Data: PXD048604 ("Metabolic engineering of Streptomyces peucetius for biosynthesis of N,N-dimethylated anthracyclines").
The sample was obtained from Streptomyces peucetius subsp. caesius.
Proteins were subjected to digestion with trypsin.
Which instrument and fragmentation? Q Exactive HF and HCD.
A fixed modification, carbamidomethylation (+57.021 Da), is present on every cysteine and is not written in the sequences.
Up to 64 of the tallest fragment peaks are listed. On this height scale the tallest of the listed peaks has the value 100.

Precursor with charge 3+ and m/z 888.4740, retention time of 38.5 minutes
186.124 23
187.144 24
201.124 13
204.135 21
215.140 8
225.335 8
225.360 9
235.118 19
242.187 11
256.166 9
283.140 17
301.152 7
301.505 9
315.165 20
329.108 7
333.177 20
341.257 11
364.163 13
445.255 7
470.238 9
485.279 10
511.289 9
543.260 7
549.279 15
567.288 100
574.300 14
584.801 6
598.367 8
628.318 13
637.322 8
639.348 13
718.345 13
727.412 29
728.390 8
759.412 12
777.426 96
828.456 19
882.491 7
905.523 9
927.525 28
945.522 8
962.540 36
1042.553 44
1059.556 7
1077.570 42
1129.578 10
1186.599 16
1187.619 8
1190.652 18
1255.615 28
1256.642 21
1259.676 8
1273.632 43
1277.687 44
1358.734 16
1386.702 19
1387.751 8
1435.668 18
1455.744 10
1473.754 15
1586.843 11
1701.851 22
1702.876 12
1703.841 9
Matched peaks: y2 at 204.135; y3 at 333.177; y4 at 470.238; y5 at 567.288; y7 at 777.426; y8 at 905.523; y9 at 962.540; y10 at 1077.570; y11 at 1190.652; y12 at 1277.687; y12 2+ at 639.348; b2 at 215.140; b4 at 485.279; b5 at 598.367; b6 at 727.412; b7 at 828.456; b8 at 927.525; b9 at 1042.553; b10 at 1129.578; b11 at 1186.599; b12 at 1273.632; b12 2+ at 637.322; b13 at 1386.702; b14 at 1473.754; b15 at 1586.843; b16 at 1701.851; y2-H2O at 186.124; y3-H2O at 315.165; y5-H2O at 549.279; y7-H2O at 759.412; y9-NH3 at 945.522; y10-H2O at 1059.556; y12-H2O at 1259.676; b11-H2O 2+ at 584.801; b12-H2O at 1255.615; b12-H2O 2+ at 628.318; b14-H2O at 1455.744; a2 at 187.144; a13 at 1358.734; internal-TV at 201.124; internal-PH at 235.118; internal-DGK at 301.152; internal-PHE at 364.163; internal-PLPH at 445.255; internal-PLPHE at 574.300
Likeliest peptide: TINRLETVDSGSISIDGKPLPHEGK, 99%
Modified residues: none
Theoretical neutral mass: 2662.3926 Da
Precursor mass error: +2.8 ppm
Share of listed intensity explained: 83%
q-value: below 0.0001
Residues the ladder does not order: T1-I2, N3-R4, P19-L20, G24-K25